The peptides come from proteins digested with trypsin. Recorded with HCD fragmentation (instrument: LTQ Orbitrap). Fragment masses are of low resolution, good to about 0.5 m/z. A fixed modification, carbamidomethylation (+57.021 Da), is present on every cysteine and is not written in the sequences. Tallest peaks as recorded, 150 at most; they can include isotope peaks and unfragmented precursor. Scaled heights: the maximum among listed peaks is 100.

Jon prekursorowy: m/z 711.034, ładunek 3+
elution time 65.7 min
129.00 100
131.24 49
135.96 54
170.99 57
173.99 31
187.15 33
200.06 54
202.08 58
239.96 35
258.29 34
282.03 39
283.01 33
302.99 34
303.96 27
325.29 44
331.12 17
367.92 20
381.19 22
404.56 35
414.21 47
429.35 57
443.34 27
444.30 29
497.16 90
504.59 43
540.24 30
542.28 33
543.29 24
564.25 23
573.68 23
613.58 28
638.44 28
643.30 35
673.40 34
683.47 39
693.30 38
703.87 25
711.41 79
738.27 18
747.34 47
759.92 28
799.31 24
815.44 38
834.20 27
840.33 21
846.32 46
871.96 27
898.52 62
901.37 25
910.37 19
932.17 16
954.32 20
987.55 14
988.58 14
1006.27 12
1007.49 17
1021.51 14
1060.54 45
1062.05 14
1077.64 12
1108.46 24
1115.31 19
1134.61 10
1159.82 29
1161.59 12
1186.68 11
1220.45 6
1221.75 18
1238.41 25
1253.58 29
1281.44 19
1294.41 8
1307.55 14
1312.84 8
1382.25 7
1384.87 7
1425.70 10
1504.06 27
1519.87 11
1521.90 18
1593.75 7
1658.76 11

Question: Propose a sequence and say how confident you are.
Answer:
* NSAYKWKETLYSVM(ox)PGLK | 99%

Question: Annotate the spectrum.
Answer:
ion	m/z
y1-H2O	129.00
b2	202.08
Y immonium	135.96
y7	747.34
y4	414.21
b8^2	504.59
b11^2	693.30
y17^3	673.40
a2	173.99
y11	1253.58
b9	1108.46
b5	564.25
y8	910.37
b10	1221.75
b8	1007.49
b11	1384.87

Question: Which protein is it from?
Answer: Inter-alpha-trypsin inhibitor heavy chain H4 (ITIH4, Q3T052, Bos taurus), residues 795 to 812.

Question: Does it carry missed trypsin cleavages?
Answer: 2: after K5 and K7.